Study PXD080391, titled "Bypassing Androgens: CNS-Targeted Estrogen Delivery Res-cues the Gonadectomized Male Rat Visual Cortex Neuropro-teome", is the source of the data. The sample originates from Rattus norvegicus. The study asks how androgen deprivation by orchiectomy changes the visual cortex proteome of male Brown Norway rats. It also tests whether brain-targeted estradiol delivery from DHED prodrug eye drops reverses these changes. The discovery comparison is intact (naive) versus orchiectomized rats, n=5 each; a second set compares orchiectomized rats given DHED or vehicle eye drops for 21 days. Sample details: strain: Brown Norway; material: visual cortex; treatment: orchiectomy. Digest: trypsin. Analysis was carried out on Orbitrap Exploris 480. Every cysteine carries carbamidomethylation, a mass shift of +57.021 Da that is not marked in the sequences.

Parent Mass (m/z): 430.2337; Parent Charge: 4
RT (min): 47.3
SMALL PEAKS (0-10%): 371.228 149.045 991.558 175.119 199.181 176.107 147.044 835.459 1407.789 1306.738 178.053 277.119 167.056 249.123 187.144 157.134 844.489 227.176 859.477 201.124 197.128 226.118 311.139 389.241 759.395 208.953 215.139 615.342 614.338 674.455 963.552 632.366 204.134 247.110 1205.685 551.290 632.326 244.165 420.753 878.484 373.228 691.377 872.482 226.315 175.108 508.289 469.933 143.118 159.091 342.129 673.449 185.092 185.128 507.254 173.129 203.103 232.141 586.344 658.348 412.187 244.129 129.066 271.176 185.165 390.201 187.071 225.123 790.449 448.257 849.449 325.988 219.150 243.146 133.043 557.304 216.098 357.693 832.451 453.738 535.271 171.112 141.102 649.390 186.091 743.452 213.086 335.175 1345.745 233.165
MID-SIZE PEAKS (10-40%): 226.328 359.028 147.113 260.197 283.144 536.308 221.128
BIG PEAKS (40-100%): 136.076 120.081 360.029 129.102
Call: YFTTNKKGEIFELK
Estimated confidence: confident, 99%
Molecular formula: C81H124N18O23 | Theoretical neutral mass: 1716.9087 Da | Error: -1.7 ppm | Share of listed intensity explained: 53% | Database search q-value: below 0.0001 | Taxon: Rattus norvegicus | Residues whose order the peaks leave open: Y1-F2, N5-K6, G8-E9
Peaks accounted for: F immonium = 120.08 | y1-H2O = 129.10 | Y immonium = 136.08 | y1 = 147.11 | internal-TT-CO = 175.11 | internal-TT-H2O = 185.09 | internal-GE = 187.07 | internal-TT = 203.10 | internal-TN = 216.10 | internal-FT-CO = 221.13 | internal-NK = 243.15 | internal-FT = 249.12 | y2 = 260.20 | internal-FE = 277.12 | a2 = 283.14 | b2 = 311.14 | y3-H2O = 371.23 | y3 = 389.24 | internal-EIF = 390.20 | b3 = 412.19 | y12^3 = 469.93 | b9^2 = 535.27 | y4 = 536.31 | y5-NH3 = 632.37 | y5 = 649.39 | y7 = 835.46 | y8 = 963.55 | y10 = 1205.69 | y11 = 1306.74 | y12 = 1407.79